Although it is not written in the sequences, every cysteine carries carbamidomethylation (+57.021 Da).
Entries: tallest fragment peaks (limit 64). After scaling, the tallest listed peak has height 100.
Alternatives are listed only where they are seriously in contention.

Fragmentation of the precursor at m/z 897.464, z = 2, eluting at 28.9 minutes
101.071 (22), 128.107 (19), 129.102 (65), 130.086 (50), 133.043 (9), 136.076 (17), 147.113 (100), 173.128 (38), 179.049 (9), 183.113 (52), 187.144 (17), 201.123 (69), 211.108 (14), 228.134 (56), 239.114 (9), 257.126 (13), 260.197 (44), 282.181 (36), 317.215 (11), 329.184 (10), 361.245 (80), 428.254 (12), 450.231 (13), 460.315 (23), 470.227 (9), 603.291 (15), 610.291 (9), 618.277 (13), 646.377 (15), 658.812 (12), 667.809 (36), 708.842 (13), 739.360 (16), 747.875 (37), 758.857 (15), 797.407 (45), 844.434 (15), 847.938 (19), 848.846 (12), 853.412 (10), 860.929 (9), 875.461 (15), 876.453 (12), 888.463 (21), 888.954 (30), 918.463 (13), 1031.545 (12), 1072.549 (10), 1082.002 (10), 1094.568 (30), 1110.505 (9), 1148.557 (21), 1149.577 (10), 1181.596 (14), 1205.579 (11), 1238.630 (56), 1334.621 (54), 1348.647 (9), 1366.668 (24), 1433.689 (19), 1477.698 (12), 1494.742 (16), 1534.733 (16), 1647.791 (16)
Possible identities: unknown
Observed mass: 1792.913 Da

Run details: The sample was obtained from Salmo salar. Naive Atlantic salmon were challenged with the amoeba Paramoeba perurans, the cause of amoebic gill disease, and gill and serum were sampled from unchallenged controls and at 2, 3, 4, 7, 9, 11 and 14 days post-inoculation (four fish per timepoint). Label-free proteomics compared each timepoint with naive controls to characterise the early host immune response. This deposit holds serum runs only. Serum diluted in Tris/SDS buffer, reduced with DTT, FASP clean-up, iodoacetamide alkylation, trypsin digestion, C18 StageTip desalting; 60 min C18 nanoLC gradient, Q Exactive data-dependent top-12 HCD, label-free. Protein digestion was performed with trypsin. For these measurements the instrument was Q Exactive and fragmentation was done by HCD.